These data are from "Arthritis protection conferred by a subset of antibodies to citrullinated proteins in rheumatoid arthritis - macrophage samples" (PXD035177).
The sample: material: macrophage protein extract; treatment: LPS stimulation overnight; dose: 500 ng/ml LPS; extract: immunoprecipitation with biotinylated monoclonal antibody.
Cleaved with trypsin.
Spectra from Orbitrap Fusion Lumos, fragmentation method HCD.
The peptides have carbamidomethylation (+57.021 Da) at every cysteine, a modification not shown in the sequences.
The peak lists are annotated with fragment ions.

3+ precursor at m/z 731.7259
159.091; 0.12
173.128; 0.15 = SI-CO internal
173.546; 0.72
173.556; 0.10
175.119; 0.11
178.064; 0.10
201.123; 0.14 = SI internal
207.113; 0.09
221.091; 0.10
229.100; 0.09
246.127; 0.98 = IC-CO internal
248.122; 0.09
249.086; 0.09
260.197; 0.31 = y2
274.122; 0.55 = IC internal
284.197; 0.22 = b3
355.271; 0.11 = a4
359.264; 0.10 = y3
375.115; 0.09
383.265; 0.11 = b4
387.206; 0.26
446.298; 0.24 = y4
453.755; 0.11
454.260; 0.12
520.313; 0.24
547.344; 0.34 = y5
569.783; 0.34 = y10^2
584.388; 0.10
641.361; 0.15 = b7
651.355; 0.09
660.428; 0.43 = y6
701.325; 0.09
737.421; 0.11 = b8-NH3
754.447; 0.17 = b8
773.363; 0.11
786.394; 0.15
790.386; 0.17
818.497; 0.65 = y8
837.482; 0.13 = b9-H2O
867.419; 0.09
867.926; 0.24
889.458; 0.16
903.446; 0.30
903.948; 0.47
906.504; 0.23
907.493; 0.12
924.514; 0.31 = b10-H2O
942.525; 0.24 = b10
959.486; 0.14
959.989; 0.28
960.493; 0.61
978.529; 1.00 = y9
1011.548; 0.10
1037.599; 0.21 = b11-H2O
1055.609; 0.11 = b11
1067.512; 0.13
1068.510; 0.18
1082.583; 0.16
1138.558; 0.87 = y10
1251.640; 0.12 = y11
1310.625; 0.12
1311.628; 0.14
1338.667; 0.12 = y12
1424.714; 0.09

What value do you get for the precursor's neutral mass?
2192.156 Da, found by subtracting 1.00728 from the m/z and multiplying the difference by 3.

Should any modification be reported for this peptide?
No, nothing to report.

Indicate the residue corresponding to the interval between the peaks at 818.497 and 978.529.
The gap is 160.032, which matches cysteine (C) with carbamidomethylation, residue mass 160.031.

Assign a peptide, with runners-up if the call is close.
  LGLVNSGLTSICCSALTSVLK (secure)